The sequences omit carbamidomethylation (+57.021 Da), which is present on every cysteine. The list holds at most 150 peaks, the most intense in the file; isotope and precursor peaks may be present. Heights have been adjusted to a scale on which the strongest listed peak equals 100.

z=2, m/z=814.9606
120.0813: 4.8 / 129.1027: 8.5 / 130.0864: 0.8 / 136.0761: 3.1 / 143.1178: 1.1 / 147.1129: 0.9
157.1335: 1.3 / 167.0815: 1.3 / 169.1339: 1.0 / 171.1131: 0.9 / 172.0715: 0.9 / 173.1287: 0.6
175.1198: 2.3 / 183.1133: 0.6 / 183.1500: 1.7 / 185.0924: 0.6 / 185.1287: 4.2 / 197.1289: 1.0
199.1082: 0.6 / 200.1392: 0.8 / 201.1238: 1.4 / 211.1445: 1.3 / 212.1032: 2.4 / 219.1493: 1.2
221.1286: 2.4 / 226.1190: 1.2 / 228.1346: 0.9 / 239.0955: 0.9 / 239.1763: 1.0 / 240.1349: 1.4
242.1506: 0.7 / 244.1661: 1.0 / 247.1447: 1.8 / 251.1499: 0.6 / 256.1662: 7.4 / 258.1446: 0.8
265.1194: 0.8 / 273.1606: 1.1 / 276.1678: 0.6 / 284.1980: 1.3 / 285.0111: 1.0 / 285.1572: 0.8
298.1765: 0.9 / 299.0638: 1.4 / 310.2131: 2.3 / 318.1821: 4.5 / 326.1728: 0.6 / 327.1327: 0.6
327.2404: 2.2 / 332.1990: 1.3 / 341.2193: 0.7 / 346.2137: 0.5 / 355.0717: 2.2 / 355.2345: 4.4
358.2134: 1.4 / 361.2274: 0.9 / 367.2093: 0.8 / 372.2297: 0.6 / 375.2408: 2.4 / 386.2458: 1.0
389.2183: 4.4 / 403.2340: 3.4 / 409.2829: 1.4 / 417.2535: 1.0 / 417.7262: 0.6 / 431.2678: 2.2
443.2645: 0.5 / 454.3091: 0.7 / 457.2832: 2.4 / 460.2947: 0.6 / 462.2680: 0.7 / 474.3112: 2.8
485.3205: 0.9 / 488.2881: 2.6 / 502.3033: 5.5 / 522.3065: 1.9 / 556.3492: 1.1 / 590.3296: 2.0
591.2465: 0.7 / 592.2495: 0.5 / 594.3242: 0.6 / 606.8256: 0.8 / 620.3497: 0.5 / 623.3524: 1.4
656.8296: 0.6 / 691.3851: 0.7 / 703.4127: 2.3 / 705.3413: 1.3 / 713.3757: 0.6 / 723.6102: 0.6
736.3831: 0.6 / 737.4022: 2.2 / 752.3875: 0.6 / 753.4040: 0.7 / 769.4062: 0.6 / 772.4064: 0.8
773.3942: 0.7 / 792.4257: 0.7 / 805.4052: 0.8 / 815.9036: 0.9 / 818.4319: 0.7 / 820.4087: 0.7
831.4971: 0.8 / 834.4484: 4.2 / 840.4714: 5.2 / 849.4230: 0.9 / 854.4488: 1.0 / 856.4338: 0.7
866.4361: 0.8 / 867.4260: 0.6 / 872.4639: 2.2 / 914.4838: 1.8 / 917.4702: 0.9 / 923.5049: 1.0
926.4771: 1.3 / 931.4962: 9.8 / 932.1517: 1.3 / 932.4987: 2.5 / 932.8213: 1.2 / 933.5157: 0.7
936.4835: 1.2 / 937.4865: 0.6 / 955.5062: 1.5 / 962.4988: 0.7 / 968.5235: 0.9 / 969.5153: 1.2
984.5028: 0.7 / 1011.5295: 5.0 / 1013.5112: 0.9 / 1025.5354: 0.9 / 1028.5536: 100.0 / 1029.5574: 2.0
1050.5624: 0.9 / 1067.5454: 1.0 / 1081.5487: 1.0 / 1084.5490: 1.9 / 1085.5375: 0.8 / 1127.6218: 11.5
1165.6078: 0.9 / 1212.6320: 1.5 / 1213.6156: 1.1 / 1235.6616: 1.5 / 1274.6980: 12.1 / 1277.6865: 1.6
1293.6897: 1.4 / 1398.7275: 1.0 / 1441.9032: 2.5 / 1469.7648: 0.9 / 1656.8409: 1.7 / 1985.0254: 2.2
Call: ALAVFVPPPSLQAYR (near certain, 98%)
Mods: none | Error: -1.2 ppm | Intensity explained: 60% | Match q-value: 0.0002 | Taxon: Candida albicans | Measured neutral mass: 1627.907 Da
Assigned peaks: 120.0813 = Imm-F, 136.0761 = Imm-Y, 143.1178 = AV-CO internal, 157.1335 = a2, 167.0815 = PS-H2O internal, 169.1339 = VP-CO internal, 171.1131 = AV internal, 173.1287 = SL-CO internal, 175.1198 = y1, 183.1133 = SL-H2O internal, 185.0924 = PS internal, 185.1287 = b2, 197.1289 = VP internal, 201.1238 = SL internal, 219.1493 = VF-CO internal, 242.1506 = LQ internal, 247.1447 = VF internal, 256.1662 = b3, 284.1980 = LAV internal, 298.1765 = PSL internal, 318.1821 = AVF internal, 327.2404 = a4, 346.2137 = VFV internal, 355.2345 = b4, 417.2535 = AVFV internal, 417.7262 = y7++, 431.2678 = LAVF internal, 443.2645 = VFVP internal, 474.3112 = a5, 502.3033 = b5, 594.3242 = PPSLQA internal, 737.4022 = y6, 834.4484 = y7, 931.4962 = y8, 932.4987 = y8 isotope, 1011.5295 = y9-NH3, 1028.5536 = y9, 1029.5574 = y9 isotope, 1127.6218 = y10, 1274.6980 = y11

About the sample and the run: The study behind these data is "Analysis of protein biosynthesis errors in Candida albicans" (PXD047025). The sample was taken from Candida albicans. Sample details: strain: T0; genotype: wild type; material: cells; medium: YPD; time: exponential phase (OD 1.0-1.5). The sample was digested using trypsin. Mass spectrometer used: Q Exactive.